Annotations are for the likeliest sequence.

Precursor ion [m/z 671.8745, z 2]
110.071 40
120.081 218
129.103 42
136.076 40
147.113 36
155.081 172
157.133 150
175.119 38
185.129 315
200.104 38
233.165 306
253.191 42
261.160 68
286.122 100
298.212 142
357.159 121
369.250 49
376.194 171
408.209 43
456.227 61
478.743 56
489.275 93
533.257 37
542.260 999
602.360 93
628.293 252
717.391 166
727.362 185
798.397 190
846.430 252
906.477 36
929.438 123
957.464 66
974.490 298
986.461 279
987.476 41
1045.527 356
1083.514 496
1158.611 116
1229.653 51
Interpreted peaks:
- 157.133: a2
- 175.119: y1
- 185.129: b2
- 298.212: b3
- 369.250: b4
- 376.194: y3
- 478.743: y8-H2O++
- 489.275: y4
- 602.360: y5
- 717.391: y6
- 846.430: y7
- 957.464: y8-NH3
- 974.490: y8
- 1045.527: y9
- 1158.611: y10
- 1229.653: y11
Match: LALAQEDLISNR (99%)
Modified residues: none; Elemental formula: C57H99N17O20; Monoisotopic mass: 1341.7252 Da; Explained intensity: 38%; Cleavages seen: 10 of 11; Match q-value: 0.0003; Protein match: Early endosome antigen 1 (Eea1, A0A8I6AIN6); Measured neutral mass: 1341.734 Da
Probable second peptide in the scan: FLPGMAVGYSSSK [z=2] - y1 147.113, b2 261.160, y4 408.209, y6 628.293, y7 727.362, y8 798.397, y9 929.438, y10 986.461, y11 1083.514

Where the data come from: Sample species: Rattus norvegicus. Sample conditions: strain: BXH6 recombinant inbred; material: liver; genotype: wild type. Proteolysis was carried out with trypsin. Fragmentation was carried out by HCD, with Orbitrap Exploris 480 as the instrument.